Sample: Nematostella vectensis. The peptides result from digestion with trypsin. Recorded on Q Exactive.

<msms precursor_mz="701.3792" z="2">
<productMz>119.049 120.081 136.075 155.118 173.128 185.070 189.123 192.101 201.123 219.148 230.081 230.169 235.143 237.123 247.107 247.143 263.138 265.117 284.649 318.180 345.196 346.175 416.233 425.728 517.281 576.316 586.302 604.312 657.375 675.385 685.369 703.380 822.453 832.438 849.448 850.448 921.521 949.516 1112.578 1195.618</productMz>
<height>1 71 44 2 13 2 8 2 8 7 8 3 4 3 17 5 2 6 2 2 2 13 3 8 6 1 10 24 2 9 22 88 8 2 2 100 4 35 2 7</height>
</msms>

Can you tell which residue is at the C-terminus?
A = alanine.

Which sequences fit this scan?
[TMT6plex]-DATSVFVYTVA, very strong, 99%

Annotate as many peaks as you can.
189.12 [y2+], 345.20 [b1+], 416.23 [b2+], 517.28 [b3+], 604.31 [b4+], 703.38 [b5+], 850.45 [b6+], 949.52 [b7+], 1112.58 [b8+], 586.30 [b4-H2O+], 685.37 [b5-H2O+], 832.44 [b6-H2O+], 1195.62 [b9-H2O+], 576.32 [a4+], 675.39 [a5+], 822.45 [a6+], 921.52 [a7+], 173.13 [int TV-CO], 201.12 [int TV], 219.15 [int VF-CO], 235.14 [int VY-CO], 237.12 [int YT-CO], 247.11 [int YT-H2O], 247.14 [int VF], 263.14 [int VY], 265.12 [int YT], 120.08 [imm(F)], 136.08 [imm(Y)], 230.17 [intact tag]

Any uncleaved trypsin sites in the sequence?
The peptide contains none.

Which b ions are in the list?
b1, b2, b3, b4, b5, b6, b7 and b8.

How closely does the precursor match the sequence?
Calculated m/z 701.3768 implies an error of +3.4 ppm.